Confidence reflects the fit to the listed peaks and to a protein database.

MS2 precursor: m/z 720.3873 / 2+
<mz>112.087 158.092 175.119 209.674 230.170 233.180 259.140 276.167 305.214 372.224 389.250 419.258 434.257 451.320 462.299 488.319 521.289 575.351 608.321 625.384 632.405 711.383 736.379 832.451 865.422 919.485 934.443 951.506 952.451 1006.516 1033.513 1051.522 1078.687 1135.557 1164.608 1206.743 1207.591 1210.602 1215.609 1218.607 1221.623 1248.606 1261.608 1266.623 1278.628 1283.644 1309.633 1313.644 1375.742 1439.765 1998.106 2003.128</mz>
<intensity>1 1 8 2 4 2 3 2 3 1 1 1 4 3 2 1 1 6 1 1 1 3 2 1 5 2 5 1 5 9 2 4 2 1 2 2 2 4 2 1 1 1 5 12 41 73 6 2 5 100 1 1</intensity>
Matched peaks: 175.12 [y1+ +R], 276.17 [y2+ +T], 389.25 [y3+ +I], 488.32 [y4+ +V], 575.35 [y5+ +S], 832.45 [y7+ +QE], 919.49 [y8+ +S], 1006.52 [y9+ +S], 434.26 [b1+ +[TMTpro]-E], 521.29 [b2+ +S], 608.32 [b3+ +S], 736.38 [b4+ +Q], 865.42 [b5+ +E], 952.45 [b6+ +S], 1051.52 [b7+ +V], 1164.61 [b8+ +I], 158.09 [y1-NH3+], 259.14 [y2-NH3+], 372.22 [y3-NH3+], 934.44 [b6-H2O+], 1033.51 [b7-H2O+], 711.38 [prec-H2O++], 1439.77 [prec+], 112.09 [immonium R-NH3], 305.21 [tag ion]
Best hit: [TMTpro]-ESSQESVITR - 0.99
PTMs: a TMTpro tag on the N-terminus; Chemical formula: C53[13C]7H103N15[15N]2O23; Monoisotopic mass: 1438.7588 Da; Precursor mass error: +0.8 ppm; Share of listed intensity explained: 49%; Neutral mass: 1438.760 Da

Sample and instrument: Source organism: Python bivittatus. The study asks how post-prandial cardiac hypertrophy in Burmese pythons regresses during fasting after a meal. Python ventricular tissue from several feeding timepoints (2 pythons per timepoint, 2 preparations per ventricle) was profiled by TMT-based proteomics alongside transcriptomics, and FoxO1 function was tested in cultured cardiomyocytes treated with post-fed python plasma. Sample details: material: heart ventricle tissue; mixed: pooled feeding timepoints (TMT multiplex). Enzymatic digestion was performed using trypsin. The experiment used Q Exactive HF-X as its mass spectrometer. Note that fragments of known charge are reported as if singly charged.